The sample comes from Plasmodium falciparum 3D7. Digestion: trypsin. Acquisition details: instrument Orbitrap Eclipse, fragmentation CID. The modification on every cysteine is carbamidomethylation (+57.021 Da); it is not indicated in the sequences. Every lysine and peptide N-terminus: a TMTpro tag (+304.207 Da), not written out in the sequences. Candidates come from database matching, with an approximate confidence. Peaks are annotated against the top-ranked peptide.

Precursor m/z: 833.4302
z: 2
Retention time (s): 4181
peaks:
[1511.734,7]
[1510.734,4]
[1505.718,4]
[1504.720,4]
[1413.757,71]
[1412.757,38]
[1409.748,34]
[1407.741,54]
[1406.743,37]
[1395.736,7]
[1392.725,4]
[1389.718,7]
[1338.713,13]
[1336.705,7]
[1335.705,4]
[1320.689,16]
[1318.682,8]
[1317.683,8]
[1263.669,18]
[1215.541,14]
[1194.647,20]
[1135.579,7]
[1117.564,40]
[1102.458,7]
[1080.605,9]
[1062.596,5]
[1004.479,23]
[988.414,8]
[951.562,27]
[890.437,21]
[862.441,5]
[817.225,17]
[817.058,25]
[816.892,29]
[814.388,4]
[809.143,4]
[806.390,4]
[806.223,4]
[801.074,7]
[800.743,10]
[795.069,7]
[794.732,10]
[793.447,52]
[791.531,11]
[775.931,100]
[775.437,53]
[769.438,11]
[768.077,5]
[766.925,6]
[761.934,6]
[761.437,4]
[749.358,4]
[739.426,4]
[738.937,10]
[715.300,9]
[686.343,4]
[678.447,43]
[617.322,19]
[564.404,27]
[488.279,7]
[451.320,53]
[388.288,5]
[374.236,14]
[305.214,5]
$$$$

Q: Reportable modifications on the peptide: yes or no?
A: Yes. Modification entry: phosphorylation on S1.

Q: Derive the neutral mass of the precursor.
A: 1664.846 Da [(m/z − 1.00728) × 2].

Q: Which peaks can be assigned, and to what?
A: 305.21 is whole tag, 451.32 is y1+, 488.28 is b2-H3PO4+, 564.40 is y2+, 617.32 is b3-H3PO4+, 678.45 is y3+, 715.30 is b3+, 791.53 is y4+, 890.44 is b5-H3PO4+, 951.56 is y5+, 988.41 is b5+, 1004.48 is b6-H3PO4+, 1062.60 is y6-H2O+, 1080.61 is y6+, 1102.46 is b6+, 1117.56 is b7-H3PO4+, 1194.65 is y7+, 1215.54 is b7+

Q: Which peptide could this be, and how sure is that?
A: S(ph)NECINLK (prob. 99%)

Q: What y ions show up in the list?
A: y1, y2, y3, y4, y5, y6 and y7.